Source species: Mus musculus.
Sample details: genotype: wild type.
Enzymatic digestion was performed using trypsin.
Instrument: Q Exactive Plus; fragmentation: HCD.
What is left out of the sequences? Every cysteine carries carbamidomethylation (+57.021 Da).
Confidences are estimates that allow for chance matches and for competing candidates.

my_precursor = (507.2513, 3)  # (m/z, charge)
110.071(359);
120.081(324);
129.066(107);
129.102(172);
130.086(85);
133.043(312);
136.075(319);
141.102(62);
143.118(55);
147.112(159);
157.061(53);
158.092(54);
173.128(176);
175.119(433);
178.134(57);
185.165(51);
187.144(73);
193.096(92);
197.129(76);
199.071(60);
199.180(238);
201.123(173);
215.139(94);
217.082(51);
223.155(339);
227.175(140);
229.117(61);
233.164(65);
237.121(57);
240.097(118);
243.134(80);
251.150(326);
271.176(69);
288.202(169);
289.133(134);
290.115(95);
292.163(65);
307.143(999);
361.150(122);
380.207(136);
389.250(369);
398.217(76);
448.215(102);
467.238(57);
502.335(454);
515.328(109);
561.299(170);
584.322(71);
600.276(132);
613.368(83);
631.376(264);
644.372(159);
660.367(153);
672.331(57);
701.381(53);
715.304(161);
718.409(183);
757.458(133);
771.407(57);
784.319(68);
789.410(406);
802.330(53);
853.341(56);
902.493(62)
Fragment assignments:
175.12 → y_1
288.20 → y_2
389.25 → y_3
502.34 → y_4
631.38 → y_5
718.41 → y_6
251.15 → b_2
398.22 → b_3
600.28 → b_5
715.30 → b_6
802.33 → b_7
158.09 → y_1-NH3
271.18 → y_2-NH3
613.37 → y_5-H2O
701.38 → y_6-NH3
380.21 → b_3-H2O
467.24 → b_4-H2O
784.32 → b_7-H2O
223.16 → a_2
187.14 → internal LT-CO
197.13 → internal LT-H2O
199.07 → internal SE-H2O
215.14 → internal LT
217.08 → internal SE
243.13 → internal EL
110.07 → imm H
120.08 → imm F
Candidate peptides:
  HIFSDDSSELTIR (near certain)
Elemental formula: C65H102N18O24
Precursor mass error: +0.4 ppm
Explained intensity: 45%
Bonds covered: 10 of 12
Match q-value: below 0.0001
Precursor neutral mass: 1518.732 Da
Order not shown by the fragments: H1-I2, S4-D5